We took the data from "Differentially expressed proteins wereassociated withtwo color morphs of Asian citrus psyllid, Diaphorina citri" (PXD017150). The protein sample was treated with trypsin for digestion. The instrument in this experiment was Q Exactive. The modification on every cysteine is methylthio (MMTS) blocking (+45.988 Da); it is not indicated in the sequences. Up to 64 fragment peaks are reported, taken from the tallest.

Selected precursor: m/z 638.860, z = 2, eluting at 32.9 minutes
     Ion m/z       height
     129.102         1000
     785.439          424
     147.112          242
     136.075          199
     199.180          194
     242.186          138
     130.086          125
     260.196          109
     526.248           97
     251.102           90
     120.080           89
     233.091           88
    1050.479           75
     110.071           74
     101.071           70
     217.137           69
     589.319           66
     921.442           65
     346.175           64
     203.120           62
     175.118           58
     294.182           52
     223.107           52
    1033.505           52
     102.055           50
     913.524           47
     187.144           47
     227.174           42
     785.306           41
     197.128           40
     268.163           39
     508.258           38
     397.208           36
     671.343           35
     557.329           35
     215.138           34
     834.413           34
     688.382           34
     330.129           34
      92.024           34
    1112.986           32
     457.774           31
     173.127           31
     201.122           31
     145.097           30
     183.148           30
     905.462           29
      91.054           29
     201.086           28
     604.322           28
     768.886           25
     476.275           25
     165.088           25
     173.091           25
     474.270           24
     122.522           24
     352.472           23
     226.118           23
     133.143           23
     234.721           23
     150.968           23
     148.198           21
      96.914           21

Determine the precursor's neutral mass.
1275.705 Da, found by subtracting 1.00728 from the m/z and multiplying the difference by 2.

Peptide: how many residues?
It has 11 residues.

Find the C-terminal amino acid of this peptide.
Lysine, written K.

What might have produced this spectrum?
YSLKPVAEELK, 99%

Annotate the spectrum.
imm E (102.055), y1-H2O+ (129.102), y1-NH3+ (130.086), imm Y (136.075), y1+ (147.112), a2+ (223.107), b2-H2O+ (233.091), y2-H2O+ (242.186), b2+ (251.102), y2+ (260.196), internal-PVA (268.163), internal-AEE (330.129), b3-H2O+ (346.175), internal-PVAE (397.208), b4-H2O+ (474.270), internal-PVAEE (526.248), y10++ (557.329), y5+ (589.319), y6+ (688.382), y7+ (785.439), y8+ (913.524)
Likely co-fragmented peptide: LIESYDGNPIR, 2+, precursor 638.83. Ions: y1+ (175.118), b2+ (227.174), y6+ (671.343), y7+ (834.413), y8+ (921.442), y9+ (1050.479)